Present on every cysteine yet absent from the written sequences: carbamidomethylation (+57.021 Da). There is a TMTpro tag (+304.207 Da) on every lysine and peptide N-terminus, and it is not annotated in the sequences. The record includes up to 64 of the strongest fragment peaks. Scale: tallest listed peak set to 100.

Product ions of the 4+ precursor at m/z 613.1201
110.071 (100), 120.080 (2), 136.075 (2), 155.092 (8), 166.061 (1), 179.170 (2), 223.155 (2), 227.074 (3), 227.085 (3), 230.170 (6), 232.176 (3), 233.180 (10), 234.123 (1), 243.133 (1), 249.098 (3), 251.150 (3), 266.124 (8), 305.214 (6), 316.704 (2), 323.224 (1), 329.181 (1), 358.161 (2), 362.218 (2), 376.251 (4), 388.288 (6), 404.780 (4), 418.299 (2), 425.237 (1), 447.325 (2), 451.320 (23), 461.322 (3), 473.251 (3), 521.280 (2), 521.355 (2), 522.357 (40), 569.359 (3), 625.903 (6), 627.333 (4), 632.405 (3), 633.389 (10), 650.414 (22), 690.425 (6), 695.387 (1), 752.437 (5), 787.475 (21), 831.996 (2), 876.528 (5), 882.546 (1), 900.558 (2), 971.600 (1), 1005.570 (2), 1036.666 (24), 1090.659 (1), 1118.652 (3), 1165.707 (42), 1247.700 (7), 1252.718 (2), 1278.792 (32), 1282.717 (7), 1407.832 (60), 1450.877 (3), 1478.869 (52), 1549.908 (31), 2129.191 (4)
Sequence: AKLDELE(me)GALHQAK, 85%
PTMs: methylation on E7
Theoretical neutral mass: 2448.4522 Da
Precursor mass error: -0.4 ppm
Backbone bonds with an ion: 12 of 13
Neutral mass: 2448.451 Da
Residues the ladder does not order: E7-G8
Identified fragments: y1 = 451.32 | y2 = 522.36 | y3 = 650.41 | y4 = 787.48 | y5 = 900.56 | y6 = 971.60 | b1 = 376.25 | b2++ = 404.78 | b3++ = 461.32 | b4 = 1036.67 | b5 = 1165.71 | b6 = 1278.79 | b8 = 1478.87 | b9 = 1549.91 | b10++ = 832.00 | y3-H2O = 632.41 | y3-NH3 = 633.39 | a8 = 1450.88 | internal LH-CO = 223.16 | internal EL = 243.13 | internal LH = 251.15 | internal HQ = 266.12 | internal LDE = 358.16 | immonium H = 110.07 | tag ion = 305.21

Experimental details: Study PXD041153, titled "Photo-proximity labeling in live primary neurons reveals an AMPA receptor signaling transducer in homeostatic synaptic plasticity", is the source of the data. Source organism: Rattus norvegicus. Sample details: material: primary neurons. Peptides were produced with trypsin as the protease. Analysis was carried out on Orbitrap Exploris 480. Where isotope peaks gave a fragment's charge, it was converted to its singly charged m/z.